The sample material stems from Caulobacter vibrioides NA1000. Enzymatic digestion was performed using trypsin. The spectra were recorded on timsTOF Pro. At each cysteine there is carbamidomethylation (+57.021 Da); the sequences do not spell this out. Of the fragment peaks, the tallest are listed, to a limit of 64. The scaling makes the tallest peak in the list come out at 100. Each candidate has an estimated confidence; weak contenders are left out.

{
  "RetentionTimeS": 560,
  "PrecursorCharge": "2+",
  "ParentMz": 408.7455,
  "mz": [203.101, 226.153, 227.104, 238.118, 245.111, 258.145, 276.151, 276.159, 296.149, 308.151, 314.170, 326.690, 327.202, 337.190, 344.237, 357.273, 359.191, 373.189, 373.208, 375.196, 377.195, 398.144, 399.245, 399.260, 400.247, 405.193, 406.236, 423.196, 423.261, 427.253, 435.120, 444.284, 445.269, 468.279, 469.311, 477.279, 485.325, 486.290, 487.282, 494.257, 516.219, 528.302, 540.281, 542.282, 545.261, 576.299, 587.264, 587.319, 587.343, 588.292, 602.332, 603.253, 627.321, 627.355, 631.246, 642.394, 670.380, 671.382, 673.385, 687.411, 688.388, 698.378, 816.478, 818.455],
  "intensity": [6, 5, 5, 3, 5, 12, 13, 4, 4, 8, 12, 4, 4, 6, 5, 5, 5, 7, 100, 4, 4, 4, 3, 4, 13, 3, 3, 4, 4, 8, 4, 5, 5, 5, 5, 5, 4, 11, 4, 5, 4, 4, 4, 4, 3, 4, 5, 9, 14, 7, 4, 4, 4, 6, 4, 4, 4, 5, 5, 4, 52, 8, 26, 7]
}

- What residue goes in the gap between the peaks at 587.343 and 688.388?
  The gap equals 101.045 and corresponds to threonine (T), which has a residue mass of 101.048.

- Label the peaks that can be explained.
  y2+ +EK (276.159), y3+ +P (373.208), y4+ +L (486.290), y5+ +T (587.343), y6+ +T (688.388), b4+ (444.284), b6+ +PE (670.380), y2-H2O+ (258.145), y4-H2O+ (468.279), b3-NH3+ (314.170), b4-NH3+ (427.253), b6-H2O++ (326.690), internal-PE (227.104)

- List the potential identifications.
  KTTLPEK
P(correct): 0.99
Could also be: none found

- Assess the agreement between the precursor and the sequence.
  m/z calculated: 408.7449. Resulting error: +1.4 ppm.

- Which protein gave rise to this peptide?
  Glutamate 5-kinase (proB, B8GYI6), residues 75 to 81.

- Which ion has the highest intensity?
  m/z 373.208 is y3+: the last 3 residues (PEK), charge 1+.

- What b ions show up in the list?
  b4 and b6.